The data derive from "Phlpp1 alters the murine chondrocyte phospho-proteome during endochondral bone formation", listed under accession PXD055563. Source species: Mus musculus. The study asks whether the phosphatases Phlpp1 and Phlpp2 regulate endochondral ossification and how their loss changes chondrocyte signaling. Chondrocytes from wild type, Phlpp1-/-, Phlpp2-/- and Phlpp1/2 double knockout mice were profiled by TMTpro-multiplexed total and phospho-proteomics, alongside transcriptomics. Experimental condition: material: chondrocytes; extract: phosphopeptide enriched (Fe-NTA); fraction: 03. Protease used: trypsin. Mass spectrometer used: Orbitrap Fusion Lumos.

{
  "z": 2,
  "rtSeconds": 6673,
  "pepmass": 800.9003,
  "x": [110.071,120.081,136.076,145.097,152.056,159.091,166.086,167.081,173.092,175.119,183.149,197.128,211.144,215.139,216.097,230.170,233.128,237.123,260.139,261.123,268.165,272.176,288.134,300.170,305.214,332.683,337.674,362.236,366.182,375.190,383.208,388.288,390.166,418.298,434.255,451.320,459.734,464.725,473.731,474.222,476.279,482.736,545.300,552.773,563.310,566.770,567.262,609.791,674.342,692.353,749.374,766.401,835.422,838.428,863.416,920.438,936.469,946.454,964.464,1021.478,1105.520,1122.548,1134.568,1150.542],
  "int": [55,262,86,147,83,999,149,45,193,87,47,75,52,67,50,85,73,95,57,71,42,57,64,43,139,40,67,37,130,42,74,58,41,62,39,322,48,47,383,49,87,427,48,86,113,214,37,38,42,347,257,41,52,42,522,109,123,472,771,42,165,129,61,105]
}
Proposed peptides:
1) (tmtpro)-GNSEGNTWLTAF 99%
Error: +0.4 ppm; Explained intensity: 62%; Cleavages seen: 10 of 11; Taxon: Bos taurus; Precursor neutral mass: 1599.786 Da; Peptide ends: one end was not made by the enzyme; Order not fixed by the main ion series: L9-T10
Annotated peaks: 159.09 -> W immonium; 964.46 -> b7; 863.42 -> b6; 946.45 -> b7-H2O; 692.35 -> b4; 120.08 -> F immonium; 749.37 -> b5; 173.09 -> int. TA; 166.09 -> y1; 145.10 -> int. TA-CO; 305.21 -> whole tag; 1122.55 -> a8; 936.47 -> a7; 563.31 -> b3; 1150.54 -> b8; 237.12 -> y2; 476.28 -> b2; 197.13 -> int. LT-H2O; 215.14 -> int. LT; 288.13 -> int. TW; 272.18 -> int. WL-CO; 260.14 -> int. TW-CO; 835.42 -> a6; 216.10 -> int. NT; 545.30 -> b3-H2O; 300.17 -> int. WL; 674.34 -> b4-H2O; 362.24 -> b1